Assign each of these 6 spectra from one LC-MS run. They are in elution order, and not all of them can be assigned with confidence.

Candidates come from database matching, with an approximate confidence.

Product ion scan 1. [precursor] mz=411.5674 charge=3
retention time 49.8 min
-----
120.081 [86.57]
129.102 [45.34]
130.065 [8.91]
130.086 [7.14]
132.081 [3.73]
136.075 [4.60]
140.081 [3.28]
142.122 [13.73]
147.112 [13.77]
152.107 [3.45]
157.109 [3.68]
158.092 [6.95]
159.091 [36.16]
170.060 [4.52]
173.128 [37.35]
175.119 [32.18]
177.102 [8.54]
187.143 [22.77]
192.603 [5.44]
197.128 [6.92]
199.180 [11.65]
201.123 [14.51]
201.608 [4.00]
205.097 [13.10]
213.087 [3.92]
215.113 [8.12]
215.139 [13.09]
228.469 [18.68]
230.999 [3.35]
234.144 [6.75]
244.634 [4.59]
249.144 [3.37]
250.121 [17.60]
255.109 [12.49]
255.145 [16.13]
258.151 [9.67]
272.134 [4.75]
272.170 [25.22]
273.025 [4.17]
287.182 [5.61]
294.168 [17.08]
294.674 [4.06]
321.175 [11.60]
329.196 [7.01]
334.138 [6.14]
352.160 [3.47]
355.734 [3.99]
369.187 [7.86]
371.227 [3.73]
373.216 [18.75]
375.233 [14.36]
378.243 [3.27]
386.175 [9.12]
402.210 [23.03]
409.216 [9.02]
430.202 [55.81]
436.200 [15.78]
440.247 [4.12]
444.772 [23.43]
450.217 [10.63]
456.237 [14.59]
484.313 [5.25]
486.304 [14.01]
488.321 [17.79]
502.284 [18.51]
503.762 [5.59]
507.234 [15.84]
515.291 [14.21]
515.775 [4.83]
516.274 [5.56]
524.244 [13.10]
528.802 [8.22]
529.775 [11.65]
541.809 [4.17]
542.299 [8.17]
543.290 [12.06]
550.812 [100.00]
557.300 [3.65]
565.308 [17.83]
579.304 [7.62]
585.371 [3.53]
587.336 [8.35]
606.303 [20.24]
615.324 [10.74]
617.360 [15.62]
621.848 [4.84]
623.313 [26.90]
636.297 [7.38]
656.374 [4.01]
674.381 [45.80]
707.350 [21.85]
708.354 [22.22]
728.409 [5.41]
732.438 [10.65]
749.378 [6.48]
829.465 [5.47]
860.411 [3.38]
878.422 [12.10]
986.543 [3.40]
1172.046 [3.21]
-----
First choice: LLKELWESSK [0.90]
Explained intensity: 14% | Bond coverage: 8 of 9 | Source protein: Mitochondrial translation release factor in rescue (MTRFR, Q9H3J6) | Organism: Homo sapiens | Order not shown by the fragments: none
Ion assignments: 129.102 (y1-H2O); 159.091 (imm W); 147.112 (y1); 878.422 (y7); 199.180 (a2); 321.175 (y3); 450.217 (y4); 636.297 (y5); 130.086 (y1-NH3); 234.144 (y2); 749.378 (y6); 503.762 (y8++); 484.313 (b4); 860.411 (y7-H2O)
Probable second peptide in the scan: DRGTLPDRFVITPR/4 at m/z 411.48, with 175.119 (y1); 272.134 (b2); 272.170 (y2); 373.216 (y3); 430.202 (b4); 486.304 (y4); 543.290 (b5); 585.371 (y5); 732.438 (y6)

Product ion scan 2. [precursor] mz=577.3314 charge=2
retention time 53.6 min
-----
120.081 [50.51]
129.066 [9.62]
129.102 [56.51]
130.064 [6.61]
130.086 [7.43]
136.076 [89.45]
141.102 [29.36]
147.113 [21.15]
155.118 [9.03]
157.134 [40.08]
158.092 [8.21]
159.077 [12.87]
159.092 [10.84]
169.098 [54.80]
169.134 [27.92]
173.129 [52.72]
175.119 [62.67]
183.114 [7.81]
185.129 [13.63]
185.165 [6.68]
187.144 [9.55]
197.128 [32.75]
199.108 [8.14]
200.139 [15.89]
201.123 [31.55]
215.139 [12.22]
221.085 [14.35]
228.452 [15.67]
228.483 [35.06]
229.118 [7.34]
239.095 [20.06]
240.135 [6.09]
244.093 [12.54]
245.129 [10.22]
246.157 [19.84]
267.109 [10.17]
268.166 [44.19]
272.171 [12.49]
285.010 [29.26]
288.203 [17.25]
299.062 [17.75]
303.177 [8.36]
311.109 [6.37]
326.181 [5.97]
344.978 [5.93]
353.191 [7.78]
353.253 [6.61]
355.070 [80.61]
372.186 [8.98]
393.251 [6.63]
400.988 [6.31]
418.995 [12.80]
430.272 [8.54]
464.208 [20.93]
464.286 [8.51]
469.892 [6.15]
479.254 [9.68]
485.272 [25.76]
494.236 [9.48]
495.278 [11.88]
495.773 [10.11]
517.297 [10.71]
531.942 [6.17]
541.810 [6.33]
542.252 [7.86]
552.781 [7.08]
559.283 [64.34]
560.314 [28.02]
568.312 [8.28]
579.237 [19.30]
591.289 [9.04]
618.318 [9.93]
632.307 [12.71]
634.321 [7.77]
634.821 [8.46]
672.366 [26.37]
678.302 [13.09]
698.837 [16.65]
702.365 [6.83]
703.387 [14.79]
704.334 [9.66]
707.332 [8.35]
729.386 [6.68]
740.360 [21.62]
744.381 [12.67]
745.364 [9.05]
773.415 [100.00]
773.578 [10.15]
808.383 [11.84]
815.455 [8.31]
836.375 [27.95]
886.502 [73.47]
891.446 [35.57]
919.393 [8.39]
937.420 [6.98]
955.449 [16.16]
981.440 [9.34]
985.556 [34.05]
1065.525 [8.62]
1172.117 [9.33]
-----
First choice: APVITLPSEAR [0.99]
Explained intensity: 28% | Bond coverage: 8 of 10 | Source protein: Zinc finger protein 64 (ZFP64, Q9NTW7) | Organism: Homo sapiens | Order not shown by the fragments: P7-E9
Ion assignments: 773.415 (y7); 886.502 (y8); 559.283 (y5); 175.119 (y1); 169.098 (b2); 268.166 (b3); 985.556 (y9); 141.102 (a2); 672.366 (y6); 246.157 (y2); 464.286 (b5-H2O); 158.092 (y1-NH3); 542.252 (y5-NH3); 541.810 (y10++)
Probable second peptide in the scan: KGADIM[Oxidation]YTGTVDCWR/3 at m/z 577.93, with 372.186 (b4); 464.208 (y3); 485.272 (b5); 579.237 (y4); 632.307 (b6); 678.302 (y5); 836.375 (y7); 937.420 (y8)

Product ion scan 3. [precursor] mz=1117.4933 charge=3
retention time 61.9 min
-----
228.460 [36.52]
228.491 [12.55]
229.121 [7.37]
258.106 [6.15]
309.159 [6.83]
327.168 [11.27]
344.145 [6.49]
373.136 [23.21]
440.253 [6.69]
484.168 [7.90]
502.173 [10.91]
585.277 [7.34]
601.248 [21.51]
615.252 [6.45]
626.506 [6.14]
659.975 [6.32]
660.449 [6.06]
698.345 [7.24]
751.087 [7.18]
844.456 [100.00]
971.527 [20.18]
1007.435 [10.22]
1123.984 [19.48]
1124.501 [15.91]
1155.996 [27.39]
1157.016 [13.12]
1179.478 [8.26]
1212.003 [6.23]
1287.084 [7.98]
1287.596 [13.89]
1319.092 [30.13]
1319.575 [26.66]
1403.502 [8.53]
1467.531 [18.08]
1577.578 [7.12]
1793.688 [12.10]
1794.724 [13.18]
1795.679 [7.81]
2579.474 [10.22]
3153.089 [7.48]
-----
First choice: VEDQELPTQPEAPDEHQDM[Oxidation]DADPGGPEFLK [0.60]
Ion assignments: 844.456 (y8); 1319.092 (y24++); 1155.996 (y21++); 373.136 (internal-EDQ); 601.248 (b5); 1287.596 (y24-CH4SO++ isotope); 327.168 (internal-PTQ); 1007.435 (y18++); 1287.084 (y24-CH4SO++); 229.121 (b2); 309.159 (internal-PGGP); 440.253 (internal-LPTQ); 344.145 (b3)

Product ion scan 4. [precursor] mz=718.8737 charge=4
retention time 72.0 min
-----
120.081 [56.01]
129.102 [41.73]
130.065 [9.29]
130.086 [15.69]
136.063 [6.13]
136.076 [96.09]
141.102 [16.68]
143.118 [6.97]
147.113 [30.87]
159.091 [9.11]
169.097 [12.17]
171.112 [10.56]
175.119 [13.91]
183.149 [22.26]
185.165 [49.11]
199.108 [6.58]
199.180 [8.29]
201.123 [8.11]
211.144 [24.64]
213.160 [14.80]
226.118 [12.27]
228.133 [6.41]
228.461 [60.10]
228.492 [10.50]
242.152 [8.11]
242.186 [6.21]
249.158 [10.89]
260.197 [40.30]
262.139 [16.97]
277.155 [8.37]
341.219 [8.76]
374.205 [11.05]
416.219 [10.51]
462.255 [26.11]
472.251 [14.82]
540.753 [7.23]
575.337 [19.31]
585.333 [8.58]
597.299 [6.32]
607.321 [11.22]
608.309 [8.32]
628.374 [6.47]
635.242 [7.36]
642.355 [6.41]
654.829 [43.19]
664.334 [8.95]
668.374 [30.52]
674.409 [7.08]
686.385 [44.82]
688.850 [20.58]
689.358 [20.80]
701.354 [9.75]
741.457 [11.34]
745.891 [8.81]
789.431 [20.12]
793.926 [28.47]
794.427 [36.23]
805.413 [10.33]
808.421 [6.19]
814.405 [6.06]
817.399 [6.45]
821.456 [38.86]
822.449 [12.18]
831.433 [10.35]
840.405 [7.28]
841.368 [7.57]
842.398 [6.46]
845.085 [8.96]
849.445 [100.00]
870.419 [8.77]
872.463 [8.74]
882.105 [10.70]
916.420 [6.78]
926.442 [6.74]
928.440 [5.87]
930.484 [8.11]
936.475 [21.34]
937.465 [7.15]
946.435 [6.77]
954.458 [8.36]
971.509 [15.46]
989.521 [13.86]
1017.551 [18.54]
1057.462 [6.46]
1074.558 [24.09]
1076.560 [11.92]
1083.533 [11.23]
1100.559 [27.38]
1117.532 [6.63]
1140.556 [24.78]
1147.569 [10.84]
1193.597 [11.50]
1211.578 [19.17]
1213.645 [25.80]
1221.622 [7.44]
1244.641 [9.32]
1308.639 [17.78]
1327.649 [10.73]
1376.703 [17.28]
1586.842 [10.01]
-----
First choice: VLQNGGDKLETMPLYLEDDIRPDIK [0.90]
Explained intensity: 31% | Bond coverage: 11 of 24 | Source protein: Stearoyl-CoA desaturase (SCD, O00767) | Organism: Homo sapiens | Order not shown by the fragments: V1-L2, N4-M12, P13-L14, R21-D23
Ion assignments: 136.076 (imm Y); 185.165 (a2); 129.102 (y1-H2O); 260.197 (y2); 794.427 (b8-H2O); 147.113 (y1); 793.926 (y13++); 1100.559 (y9); 1213.645 (y10); 688.850 (y11++); 1376.703 (y11); 130.086 (y1-NH3); 971.509 (y8); 213.160 (b2); 741.457 (y6); 1083.533 (y9-NH3); 607.321 (y10++); 374.205 (internal-PLY); 1586.842 (y13); 341.219 (b3); 628.374 (y5); 242.186 (y2-H2O)
Probable second peptide in the scan: VRTDITYPAGFM[Oxidation]DVISIDK/3 at m/z 719.70, with 262.139 (y2); 462.255 (y4); 472.251 (b4); 575.337 (y5); 585.333 (b5); 674.409 (y6); 686.385 (b6); 789.431 (y7); 849.445 (b7); 936.475 (y8); 1074.558 (b10); 1140.556 (y10); 1221.622 (b11)

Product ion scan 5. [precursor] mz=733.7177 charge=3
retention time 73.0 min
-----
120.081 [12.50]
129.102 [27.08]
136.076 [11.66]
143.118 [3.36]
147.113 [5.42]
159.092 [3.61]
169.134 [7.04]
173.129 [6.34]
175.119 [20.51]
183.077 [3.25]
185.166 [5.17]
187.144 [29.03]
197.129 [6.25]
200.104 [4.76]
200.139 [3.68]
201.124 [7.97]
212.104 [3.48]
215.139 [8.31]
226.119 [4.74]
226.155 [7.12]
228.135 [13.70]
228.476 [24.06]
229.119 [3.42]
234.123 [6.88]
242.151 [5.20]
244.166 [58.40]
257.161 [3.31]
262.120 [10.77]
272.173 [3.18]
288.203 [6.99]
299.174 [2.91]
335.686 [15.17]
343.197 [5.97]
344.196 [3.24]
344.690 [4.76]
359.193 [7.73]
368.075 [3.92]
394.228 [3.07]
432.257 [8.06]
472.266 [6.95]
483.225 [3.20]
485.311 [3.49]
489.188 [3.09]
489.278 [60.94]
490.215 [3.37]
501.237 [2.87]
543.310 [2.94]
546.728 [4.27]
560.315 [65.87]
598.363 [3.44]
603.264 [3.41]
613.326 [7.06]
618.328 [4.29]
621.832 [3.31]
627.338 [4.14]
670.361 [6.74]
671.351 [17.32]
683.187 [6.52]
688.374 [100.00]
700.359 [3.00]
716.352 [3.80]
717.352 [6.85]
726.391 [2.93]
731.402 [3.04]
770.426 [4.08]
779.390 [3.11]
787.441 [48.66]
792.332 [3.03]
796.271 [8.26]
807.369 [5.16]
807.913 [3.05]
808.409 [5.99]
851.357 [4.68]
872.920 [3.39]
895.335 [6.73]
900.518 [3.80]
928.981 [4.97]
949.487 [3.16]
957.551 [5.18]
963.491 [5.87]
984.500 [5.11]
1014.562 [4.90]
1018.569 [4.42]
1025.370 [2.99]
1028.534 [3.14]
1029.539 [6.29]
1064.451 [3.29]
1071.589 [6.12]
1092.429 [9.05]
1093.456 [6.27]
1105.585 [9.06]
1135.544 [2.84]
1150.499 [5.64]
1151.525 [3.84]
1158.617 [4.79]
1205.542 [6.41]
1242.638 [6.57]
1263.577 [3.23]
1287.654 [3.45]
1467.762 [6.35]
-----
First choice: TIQIEFPQHSSSLLESLNR [0.98]
Explained intensity: 21% | Bond coverage: 11 of 18 | Source protein: Zinc finger and BTB domain-containing protein 9 (ZBTB9, Q96C00) | Organism: Homo sapiens | Order not shown by the fragments: T1-I2, I4-E5, P7-Q8, S11-L13, S16-N18
Ion assignments: 489.278 (y4); 187.144 (a2); 175.119 (y1); 120.081 (imm F); 1105.585 (y10); 215.139 (b2); 1242.638 (y11); 1467.762 (y13); 197.129 (b2-H2O); 343.197 (b3); 984.500 (y17-NH3++); 928.981 (y16++); 1018.569 (y9); 618.328 (y5); 621.832 (y11++); 807.913 (y14++); 731.402 (y6)

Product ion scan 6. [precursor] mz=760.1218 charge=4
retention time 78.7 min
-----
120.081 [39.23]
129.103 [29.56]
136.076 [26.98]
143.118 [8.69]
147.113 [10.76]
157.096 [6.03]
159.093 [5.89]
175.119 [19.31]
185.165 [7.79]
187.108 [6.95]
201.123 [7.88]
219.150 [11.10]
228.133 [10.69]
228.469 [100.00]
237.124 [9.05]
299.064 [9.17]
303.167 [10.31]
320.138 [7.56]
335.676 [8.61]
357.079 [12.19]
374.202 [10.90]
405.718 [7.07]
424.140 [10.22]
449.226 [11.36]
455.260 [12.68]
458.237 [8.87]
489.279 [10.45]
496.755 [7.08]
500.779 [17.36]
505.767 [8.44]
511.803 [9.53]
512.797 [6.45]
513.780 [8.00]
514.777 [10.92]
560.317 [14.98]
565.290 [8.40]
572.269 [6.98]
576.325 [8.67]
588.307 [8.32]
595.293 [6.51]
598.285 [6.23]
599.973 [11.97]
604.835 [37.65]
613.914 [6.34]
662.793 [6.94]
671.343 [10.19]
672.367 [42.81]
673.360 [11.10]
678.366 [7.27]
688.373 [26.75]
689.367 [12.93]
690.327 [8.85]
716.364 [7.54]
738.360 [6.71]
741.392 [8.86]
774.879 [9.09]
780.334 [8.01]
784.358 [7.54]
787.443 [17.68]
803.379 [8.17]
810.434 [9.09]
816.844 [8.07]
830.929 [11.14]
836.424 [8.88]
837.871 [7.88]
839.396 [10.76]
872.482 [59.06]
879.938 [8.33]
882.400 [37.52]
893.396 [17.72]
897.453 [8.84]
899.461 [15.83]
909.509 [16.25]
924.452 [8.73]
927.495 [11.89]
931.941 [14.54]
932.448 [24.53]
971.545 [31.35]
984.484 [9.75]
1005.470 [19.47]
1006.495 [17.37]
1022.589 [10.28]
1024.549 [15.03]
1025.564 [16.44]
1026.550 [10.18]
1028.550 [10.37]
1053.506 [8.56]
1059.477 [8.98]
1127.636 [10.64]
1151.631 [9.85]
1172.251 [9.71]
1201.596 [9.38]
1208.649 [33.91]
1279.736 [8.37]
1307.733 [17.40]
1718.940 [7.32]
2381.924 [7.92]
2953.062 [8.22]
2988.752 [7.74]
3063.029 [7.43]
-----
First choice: KRNLNDSSLFVSAEEFGHLLDENMGSK [0.90]
Explained intensity: 27% | Bond coverage: 11 of 26 | Source protein: CCAAT/enhancer-binding protein zeta (CEBPZ, Q03701) | Organism: Homo sapiens | Order not shown by the fragments: K1-D6, S12-A13, E14-G17, D21-S26
Ion assignments: 672.367 (b12-H2O++); 120.081 (imm F); 882.400 (y16++); 129.103 (y1-H2O); 932.448 (y17++ isotope); 1005.470 (y18++); 893.396 (y8); 1006.495 (y9); 931.941 (y17++); 449.226 (b8-H2O++); 514.777 (b9++); 147.113 (y1); 1028.550 (b9); 810.434 (b7-H2O); 458.237 (b8++); 741.392 (b6); 897.453 (b8-H2O); 1053.506 (y19-NH3++); 505.767 (b9-H2O++); 588.307 (b10++); 803.379 (y14++); 780.334 (y7); 405.718 (b7-H2O++); 572.269 (y10++)

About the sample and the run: Taxon: Homo sapiens. Conditions of this sample: strain: HEK-293T; material: nuclear extract; extract: mNeonGreen-Trap immunoprecipitation. Proteolysis was carried out with trypsin. Fragmentation: HCD; instrument: Orbitrap Exploris 480.